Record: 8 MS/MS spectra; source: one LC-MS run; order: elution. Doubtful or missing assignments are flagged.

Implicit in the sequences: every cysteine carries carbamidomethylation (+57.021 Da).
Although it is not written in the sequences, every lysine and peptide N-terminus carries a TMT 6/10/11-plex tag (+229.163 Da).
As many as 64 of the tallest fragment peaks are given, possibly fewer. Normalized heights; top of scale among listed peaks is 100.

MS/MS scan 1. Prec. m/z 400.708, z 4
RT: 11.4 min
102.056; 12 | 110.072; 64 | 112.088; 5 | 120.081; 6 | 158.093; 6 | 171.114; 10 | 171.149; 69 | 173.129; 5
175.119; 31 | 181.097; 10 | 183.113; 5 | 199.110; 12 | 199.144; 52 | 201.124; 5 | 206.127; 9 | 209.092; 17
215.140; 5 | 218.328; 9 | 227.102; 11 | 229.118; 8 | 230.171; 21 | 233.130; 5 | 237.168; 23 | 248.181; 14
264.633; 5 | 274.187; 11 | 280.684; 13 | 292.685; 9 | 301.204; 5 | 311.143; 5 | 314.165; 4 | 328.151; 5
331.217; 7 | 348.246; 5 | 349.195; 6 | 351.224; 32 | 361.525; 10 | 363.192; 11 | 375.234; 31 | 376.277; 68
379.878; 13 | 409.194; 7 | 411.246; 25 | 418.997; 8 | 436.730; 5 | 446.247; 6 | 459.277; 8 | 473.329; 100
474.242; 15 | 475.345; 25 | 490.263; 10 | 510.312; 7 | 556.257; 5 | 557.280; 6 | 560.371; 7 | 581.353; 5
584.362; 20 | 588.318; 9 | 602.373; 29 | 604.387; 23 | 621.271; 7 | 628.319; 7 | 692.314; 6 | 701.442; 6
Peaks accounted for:
102.056 Imm-E
110.072 Imm-H
112.088 Imm-R-17
120.081 Imm-F
158.093 y1-17
175.119 y1
230.171 tag ion
274.187 y2
314.165 y5^2
331.217 b1
363.192 b4^2
375.234 y3
409.194 b8^3
436.730 b5^2
459.277 b2
490.263 y4
588.318 b3
First choice: TQEHFTHN[Deamidated]TVR
P(correct): 99%
Other contenders: none in contention
Intensity explained: 25% | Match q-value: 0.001 | Organism: Rattus norvegicus | Observed mass: 1598.803 Da

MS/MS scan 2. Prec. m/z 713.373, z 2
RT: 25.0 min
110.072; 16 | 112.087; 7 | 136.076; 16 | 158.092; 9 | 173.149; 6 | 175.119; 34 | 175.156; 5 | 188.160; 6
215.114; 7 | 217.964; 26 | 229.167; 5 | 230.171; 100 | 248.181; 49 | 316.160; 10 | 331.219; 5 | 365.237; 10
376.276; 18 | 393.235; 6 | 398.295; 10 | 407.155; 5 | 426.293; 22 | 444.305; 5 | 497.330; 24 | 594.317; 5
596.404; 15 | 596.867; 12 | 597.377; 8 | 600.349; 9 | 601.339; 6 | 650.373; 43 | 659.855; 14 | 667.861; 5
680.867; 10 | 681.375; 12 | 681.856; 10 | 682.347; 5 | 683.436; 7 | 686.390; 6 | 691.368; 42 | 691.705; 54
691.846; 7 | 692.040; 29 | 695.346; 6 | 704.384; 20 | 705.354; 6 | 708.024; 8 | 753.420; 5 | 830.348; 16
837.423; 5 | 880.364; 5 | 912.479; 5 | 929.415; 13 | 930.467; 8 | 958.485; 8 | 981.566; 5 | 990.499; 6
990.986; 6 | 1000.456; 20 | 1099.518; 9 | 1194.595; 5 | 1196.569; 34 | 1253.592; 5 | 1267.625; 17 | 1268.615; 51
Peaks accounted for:
112.087 Imm-R-17
136.076 Imm-Y
158.092 y1-17
175.119 y1
215.114 y2-17
230.171 tag ion
316.160 y3-17
398.295 a2
426.293 b2
497.330 b3
596.404 b4
683.436 b5
830.348 y7
912.479 b7-18
929.415 y8
1000.456 y9
1099.518 y10
1194.595 b9
First choice: PVAVSCSYTGR
P(correct): 99%
Other contenders: none in contention
Intensity explained: 34% | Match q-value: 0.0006 | Organism: Rattus norvegicus | Observed mass: 1424.731 Da

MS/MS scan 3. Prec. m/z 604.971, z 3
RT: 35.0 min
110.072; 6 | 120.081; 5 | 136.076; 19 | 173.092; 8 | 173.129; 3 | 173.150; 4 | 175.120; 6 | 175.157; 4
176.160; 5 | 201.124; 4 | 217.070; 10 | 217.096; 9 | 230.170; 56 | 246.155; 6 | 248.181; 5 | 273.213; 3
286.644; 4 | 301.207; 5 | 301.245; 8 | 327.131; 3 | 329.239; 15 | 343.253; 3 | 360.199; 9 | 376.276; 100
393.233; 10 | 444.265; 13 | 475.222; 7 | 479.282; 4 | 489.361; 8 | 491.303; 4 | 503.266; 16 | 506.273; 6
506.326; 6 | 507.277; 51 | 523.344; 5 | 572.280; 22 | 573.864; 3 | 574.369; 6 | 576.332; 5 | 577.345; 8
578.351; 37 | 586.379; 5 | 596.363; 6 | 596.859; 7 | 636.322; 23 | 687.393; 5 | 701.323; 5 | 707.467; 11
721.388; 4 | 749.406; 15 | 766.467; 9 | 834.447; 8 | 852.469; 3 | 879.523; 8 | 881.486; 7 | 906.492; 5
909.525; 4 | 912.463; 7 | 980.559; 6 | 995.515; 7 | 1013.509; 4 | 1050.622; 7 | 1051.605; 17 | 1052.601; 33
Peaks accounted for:
136.076 Imm-Y
175.120 y1
230.170 tag ion
246.155 y2
286.644 y5^2
327.131 internal PN[Deamidated]N
360.199 y3
393.233 b1
475.222 y4
572.280 y5
636.322 b3
701.323 y6
749.406 b4
912.463 b5
995.515 b6-18
1013.509 b6
First choice: YQDLYTVEPN[Deamidated]NAR
P(correct): 98%
Other contenders: none in contention
Intensity explained: 28% | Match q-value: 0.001 | Organism: Rattus norvegicus | Observed mass: 1811.891 Da

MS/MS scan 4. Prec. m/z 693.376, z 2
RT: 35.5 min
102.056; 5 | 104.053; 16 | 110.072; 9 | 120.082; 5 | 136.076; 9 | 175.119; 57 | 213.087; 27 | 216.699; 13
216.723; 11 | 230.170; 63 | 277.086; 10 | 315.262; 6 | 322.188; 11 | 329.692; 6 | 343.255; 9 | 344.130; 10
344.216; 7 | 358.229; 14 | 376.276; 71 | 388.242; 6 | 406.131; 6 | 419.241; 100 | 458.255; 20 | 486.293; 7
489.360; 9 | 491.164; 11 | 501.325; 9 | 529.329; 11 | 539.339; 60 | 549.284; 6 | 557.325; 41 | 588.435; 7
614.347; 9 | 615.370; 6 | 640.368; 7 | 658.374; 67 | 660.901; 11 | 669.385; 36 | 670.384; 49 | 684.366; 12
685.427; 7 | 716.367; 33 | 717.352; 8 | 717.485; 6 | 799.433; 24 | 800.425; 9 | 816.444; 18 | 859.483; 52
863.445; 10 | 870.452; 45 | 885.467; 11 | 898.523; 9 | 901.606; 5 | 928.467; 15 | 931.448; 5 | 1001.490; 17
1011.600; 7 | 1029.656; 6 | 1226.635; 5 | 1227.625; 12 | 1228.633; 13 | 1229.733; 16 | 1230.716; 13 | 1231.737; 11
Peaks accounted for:
102.056 Imm-E
110.072 Imm-H
120.082 Imm-F
175.119 y1
230.170 tag ion
315.262 a1
343.255 b1
549.284 b7^2
669.385 y5
670.384 y5 iso1
684.366 precursor-17^2
716.367 b4
863.445 b5
First choice: IEEDFPHIR picked at isotope +1
P(correct): 98%
Other contenders: none in contention
Intensity explained: 25% | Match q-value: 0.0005 | Observed mass: 1384.737 Da (M+1 peak)

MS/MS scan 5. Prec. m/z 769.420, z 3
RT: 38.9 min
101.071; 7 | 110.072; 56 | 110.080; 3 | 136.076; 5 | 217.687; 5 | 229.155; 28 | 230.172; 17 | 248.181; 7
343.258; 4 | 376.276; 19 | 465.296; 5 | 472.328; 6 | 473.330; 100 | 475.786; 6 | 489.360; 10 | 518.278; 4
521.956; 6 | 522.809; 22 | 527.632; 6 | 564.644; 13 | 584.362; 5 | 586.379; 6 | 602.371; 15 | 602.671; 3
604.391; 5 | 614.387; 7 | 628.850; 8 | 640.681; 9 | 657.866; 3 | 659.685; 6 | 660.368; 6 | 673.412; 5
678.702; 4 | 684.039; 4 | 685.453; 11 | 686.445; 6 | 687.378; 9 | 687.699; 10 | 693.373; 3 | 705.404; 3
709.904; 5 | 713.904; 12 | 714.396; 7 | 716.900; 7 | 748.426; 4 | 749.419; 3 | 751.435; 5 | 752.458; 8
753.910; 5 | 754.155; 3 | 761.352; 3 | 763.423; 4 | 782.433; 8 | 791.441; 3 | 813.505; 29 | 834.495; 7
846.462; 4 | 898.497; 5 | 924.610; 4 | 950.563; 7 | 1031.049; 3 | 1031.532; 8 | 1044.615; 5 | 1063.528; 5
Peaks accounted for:
101.071 Imm-Q
110.072 Imm-H
229.155 y2
230.172 tag ion
465.296 b4^2
522.809 b5^2
628.850 b7^2
713.904 b9^2
763.423 precursor-18^3
782.433 b10^2
846.462 b11^2
1031.049 b15-17^2
1044.615 b5
First choice: KVQDDPDGLHQLDGTPL
P(correct): 80%
Other contenders: none in contention
Observed mass: 2305.238 Da

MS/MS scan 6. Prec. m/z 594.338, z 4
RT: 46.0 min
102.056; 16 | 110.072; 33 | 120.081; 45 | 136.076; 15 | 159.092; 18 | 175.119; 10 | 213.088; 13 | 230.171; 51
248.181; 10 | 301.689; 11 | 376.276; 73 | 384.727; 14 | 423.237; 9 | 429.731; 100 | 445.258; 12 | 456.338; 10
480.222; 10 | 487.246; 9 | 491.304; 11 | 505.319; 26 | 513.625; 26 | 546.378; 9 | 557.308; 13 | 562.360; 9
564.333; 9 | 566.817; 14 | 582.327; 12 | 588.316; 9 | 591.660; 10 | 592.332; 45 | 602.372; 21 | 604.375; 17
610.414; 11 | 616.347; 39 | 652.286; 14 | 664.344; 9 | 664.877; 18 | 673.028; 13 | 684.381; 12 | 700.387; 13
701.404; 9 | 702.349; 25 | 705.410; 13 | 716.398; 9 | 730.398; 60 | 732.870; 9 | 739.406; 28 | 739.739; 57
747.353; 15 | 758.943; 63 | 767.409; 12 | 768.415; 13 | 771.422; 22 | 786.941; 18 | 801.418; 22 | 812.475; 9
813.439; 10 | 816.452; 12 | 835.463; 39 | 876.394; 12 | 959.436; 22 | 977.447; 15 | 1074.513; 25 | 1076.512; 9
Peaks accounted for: -
First choice: none found
Observed mass: 2373.323 Da

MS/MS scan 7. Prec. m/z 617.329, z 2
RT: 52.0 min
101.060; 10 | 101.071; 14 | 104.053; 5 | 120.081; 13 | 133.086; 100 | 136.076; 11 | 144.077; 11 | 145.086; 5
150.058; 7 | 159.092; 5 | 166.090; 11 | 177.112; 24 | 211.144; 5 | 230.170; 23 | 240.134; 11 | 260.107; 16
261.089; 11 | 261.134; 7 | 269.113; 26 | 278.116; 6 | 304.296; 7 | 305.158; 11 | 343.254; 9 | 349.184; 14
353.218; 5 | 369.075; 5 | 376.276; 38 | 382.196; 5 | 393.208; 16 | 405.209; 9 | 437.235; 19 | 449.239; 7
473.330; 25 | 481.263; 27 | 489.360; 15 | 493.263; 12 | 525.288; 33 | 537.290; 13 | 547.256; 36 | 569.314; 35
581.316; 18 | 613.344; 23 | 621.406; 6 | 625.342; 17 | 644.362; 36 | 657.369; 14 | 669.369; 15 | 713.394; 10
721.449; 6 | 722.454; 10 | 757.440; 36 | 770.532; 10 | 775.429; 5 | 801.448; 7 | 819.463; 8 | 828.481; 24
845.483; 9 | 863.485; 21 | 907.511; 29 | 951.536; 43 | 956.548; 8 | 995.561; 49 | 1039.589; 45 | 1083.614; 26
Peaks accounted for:
101.071 Imm-Q
104.053 Imm-M
150.058 y1
159.092 Imm-W
230.170 tag ion
260.107 y2-18
261.089 y2-17
278.116 y2
343.254 b1
644.362 b3
757.440 b4
828.481 b5
956.548 b6
First choice: IWDLAQQM
P(correct): 85%
Other contenders: none in contention
Intensity explained: 18% | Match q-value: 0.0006 | Organism: Rattus norvegicus | Observed mass: 1232.643 Da | Peptide ends: one end was not made by the enzyme

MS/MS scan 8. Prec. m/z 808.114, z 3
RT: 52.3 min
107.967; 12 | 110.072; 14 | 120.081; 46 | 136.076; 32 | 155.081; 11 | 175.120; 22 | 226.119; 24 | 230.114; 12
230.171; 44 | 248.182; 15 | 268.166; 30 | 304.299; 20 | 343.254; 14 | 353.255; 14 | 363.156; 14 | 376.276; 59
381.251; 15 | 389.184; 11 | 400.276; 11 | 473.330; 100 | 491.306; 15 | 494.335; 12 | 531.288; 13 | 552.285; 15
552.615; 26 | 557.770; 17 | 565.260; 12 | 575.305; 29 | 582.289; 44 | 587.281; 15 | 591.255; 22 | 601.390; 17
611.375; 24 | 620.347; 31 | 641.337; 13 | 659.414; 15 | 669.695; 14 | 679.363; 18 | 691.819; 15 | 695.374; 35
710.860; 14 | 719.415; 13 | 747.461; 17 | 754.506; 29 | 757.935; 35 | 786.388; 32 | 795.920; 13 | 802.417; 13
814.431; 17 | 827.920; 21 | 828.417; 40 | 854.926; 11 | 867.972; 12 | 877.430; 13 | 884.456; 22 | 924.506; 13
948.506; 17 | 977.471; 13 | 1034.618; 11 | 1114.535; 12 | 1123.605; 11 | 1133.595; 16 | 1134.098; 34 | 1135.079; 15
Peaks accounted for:
136.076 Imm-Y
230.171 tag ion
376.276 y1
473.330 y2
575.305 b3
601.390 y3
867.972 y13^2
924.506 y14^2
948.506 b6
First choice: VMDIPYLNLEGPDLQPK, carrying a sodium ion in place of a proton (+21.982 Da) at an undetermined site
P(correct): 30%
Other contenders: HGLPLGTQSSGRGGSLVRGSGGR - 15%
Different peptides fit this precursor.
Observed mass: 2421.320 Da

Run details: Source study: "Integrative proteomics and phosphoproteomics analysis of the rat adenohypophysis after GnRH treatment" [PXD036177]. Source organism: Rattus norvegicus. Conditions of this sample: material: adenohypophysis; multiplexed conditions: negative control and GnRH (gonadorelin) treated. Peptides were produced with trypsin as the protease. Spectra were recorded on Q Exactive HF using HCD fragmentation.